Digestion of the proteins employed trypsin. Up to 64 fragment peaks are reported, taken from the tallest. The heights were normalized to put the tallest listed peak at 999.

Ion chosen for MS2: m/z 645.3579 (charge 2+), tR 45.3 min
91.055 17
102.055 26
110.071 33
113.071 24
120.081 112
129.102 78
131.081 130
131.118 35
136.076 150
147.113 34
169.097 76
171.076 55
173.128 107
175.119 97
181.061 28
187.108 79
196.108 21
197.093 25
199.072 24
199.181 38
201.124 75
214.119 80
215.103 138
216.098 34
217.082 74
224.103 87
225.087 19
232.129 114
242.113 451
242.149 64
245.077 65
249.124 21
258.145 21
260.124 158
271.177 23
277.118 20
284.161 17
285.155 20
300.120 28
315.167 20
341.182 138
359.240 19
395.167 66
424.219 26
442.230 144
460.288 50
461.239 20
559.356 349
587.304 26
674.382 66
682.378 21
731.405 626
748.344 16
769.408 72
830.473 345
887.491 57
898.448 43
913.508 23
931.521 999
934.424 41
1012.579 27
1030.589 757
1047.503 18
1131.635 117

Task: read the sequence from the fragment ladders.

Since the precursor at m/z 645.3579 has charge 2+, its neutral mass is 1288.701 Da.

We read the y series from the C-terminus, starting from water plus a proton (19.018):
y1 175.119: +156.101 = R
y3 359.240: +184.121 = perhaps A + L/I (order unknown)
y4 460.288: +101.048 = T
y5 559.356: +99.068 = V
y6 674.382: +115.026 = D
y7 731.405: +57.023 = G
y8 830.473: +99.068 = V
y9 931.521: +101.048 = T
y10 1030.589: +99.068 = V
y11 1131.635: +101.046 = T
Step from the final y ion to the whole peptide (MH+): 158.07 = T with the terminal +57.02

From these steps alone: [Carbamidomethyl]-TTVTVGDVT<gap 184.121>R.

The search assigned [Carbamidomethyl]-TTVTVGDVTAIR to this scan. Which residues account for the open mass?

The gap of 184.121 is AI, calculated 184.121.
Total: 1288.699 Da calculated, 1288.701 Da from the precursor.

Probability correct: 85%
Peak assignments: a1 (131.081), TV-CO internal (173.128), y1 (175.119), DV-CO internal (187.108), TV internal (201.124), DV internal (215.103), a2 (232.129), b2-H2O (242.113), TVG internal (258.145), b2 (260.124), y2-NH3 (271.177), b3-H2O (341.182), y3 (359.240), b4-H2O (442.230), y4 (460.288), y5 (559.356), y6 (674.382), y7 (731.405), y8 (830.473), y9-H2O (913.508), y9 (931.521), y10-H2O (1012.579), y10 (1030.589), y11 (1131.635)